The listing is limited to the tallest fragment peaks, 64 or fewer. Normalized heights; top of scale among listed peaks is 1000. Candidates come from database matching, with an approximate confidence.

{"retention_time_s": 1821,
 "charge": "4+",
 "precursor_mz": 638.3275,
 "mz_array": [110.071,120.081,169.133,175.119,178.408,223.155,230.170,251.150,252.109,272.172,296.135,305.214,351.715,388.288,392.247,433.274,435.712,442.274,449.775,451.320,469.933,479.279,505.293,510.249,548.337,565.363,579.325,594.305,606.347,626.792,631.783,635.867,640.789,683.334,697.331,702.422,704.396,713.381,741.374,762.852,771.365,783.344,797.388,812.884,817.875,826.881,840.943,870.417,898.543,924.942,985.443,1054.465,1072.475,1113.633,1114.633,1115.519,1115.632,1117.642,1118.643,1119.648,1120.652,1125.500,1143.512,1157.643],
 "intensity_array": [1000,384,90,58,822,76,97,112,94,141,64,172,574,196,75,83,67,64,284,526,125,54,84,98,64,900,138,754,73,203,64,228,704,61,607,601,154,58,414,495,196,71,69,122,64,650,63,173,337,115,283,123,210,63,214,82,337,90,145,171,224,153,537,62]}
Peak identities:
| m/z | ion |
|---|---|
| 451.320 | y1+ +K(+304.21) |
| 565.363 | y2+ +N |
| 702.422 | y3+ +H |
| 351.715 | y3++ |
| 898.543 | y5+ +PV |
| 449.775 | y5++ |
| 1157.643 | y7+ +MQ |
| 579.325 | y7++ |
| 635.867 | y8++ +L |
| 704.396 | y9++ +H |
| 469.933 | y9+++ |
| 840.943 | y12++ +DSA |
| 392.247 | b1+ +(+304.21)-S |
| 479.279 | b2+ +S |
| 594.305 | b3+ +D |
| 741.374 | b4+ +F |
| 870.417 | b5+ +E |
| 985.443 | b6+ +D |
| 1072.475 | b7+ +S |
| 1143.512 | b8+ +A |
| 640.789 | b9++ +H |
| 697.331 | b10++ +L |
| 762.852 | b11++ +M |
| 826.881 | b12++ +Q |
| 924.942 | b14++ +PV |
| 548.337 | y2-NH3+ |
| 505.293 | y6-NH3++ |
| 1054.465 | b7-H2O+ |
| 1125.500 | b8-H2O+ |
| 631.783 | b9-H2O++ |
| 817.875 | b12-H2O++ |
| 713.381 | a4+ |
| 1115.519 | a8+ |
| 223.155 | internal HL-CO |
| 251.150 | internal HL |
| 252.109 | internal HN |
| 296.135 | internal SAH |
| 510.249 | internal HLMQ |
| 110.071 | H immonium |
| 120.081 | F immonium |
| 305.214 | tag ion |
Potential peptides: {"(+304.21)-SSDFEDSAHLMQPVHNK(+304.21)": "99%"}
PTMs: a TMTpro tag on the N-terminus and a TMTpro tag on K17 | Share of listed intensity explained: 76% | Bond coverage: 15 of 16 | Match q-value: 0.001 | Taxon: Homo sapiens | Measured neutral mass: 2549.281 Da | Residues whose order the peaks leave open: P13-V14

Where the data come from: Sampled organism(s): Homo sapiens. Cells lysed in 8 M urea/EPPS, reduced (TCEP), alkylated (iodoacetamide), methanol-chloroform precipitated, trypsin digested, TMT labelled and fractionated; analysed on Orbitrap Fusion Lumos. Digestion was done with trypsin. How were the spectra acquired? On Orbitrap Fusion Lumos, using HCD.